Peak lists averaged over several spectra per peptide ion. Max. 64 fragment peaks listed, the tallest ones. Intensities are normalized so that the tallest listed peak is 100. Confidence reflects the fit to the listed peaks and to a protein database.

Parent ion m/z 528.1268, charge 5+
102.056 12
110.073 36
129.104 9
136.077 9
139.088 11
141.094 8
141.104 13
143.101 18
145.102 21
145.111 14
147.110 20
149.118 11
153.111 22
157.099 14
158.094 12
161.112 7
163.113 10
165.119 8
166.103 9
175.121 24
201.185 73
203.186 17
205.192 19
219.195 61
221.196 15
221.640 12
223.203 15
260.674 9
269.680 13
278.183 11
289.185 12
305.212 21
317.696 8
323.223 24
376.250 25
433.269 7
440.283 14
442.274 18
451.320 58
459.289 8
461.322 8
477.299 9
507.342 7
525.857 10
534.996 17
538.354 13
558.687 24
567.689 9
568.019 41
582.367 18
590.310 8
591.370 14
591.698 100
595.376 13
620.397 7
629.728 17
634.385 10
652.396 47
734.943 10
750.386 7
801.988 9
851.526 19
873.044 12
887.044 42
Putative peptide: [iTRAQ8plex]-ALK[iTRAQ8plex]EPARPMVAIVGGSK[iTRAQ8plex]
Confidence: 99%
PTMs: an iTRAQ 8-plex tag on the N-terminus, an iTRAQ 8-plex tag on K3 and an iTRAQ 8-plex tag on K17 | Elemental formula: C97[13C]21H206N31[15N]3O30S | Theoretical neutral mass: 2635.5975 Da | Source protein: Phosphoglycerate kinase (pgk, P0A799) | Location: 177-193 | Protein's organism: Escherichia coli
Assigned peaks:
102.056 → immonium E
260.674 → y2-H2O^2
269.680 → y2^2
289.185 → y3-H2O^2
305.212 → cleaved tag
317.696 → y4-H2O^2
376.250 → b1
451.320 → y1
459.289 → y7-H2O^2
461.322 → b3^2
534.996 → b9^3
538.354 → y2
568.019 → b10^3
591.698 → b11^3
595.376 → y3
634.385 → y4-H2O
652.396 → y4
801.988 → b9^2
851.526 → b10^2
887.044 → b11^2

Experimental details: The biological source of the sample is Escherichia coli. Fragmentation technique: HCD.